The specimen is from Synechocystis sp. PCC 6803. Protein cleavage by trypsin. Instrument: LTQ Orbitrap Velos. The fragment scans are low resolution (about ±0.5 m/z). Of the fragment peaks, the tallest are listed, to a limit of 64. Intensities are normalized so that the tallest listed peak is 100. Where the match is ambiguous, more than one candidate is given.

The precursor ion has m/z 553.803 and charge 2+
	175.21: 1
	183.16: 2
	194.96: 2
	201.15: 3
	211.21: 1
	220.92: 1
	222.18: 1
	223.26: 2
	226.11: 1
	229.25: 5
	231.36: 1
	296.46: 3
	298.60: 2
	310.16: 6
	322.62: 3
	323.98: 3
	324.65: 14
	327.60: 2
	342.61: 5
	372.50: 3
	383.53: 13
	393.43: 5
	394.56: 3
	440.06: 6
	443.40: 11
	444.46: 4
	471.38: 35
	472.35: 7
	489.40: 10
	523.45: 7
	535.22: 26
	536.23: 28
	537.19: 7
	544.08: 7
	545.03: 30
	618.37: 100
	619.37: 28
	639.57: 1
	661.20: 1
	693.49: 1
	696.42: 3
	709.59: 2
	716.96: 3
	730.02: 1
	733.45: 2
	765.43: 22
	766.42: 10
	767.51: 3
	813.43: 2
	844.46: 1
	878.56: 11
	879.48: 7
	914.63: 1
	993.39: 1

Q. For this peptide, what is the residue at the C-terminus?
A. It is arginine (R).

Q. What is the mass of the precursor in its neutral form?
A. First m/z − 1.00728, then × 2: 1105.591 Da.

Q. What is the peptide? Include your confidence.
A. EVIFPQAFR
Reliability: high

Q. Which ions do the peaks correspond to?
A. 201.15 (a2); 229.25 (b2); 383.53 (y6++); 393.43 (y3); 440.06 (y7++); 471.38 (b4-H2O); 472.35 (b4-H2O 13C); 489.40 (b4); 545.03 (precursor-H2O++); 618.37 (y5); 619.37 (y5 13C); 696.42 (b6-H2O); 765.43 (y6); 766.42 (y6 13C); 878.56 (y7); 879.48 (y7 13C)

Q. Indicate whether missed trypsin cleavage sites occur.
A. Zero missed sites.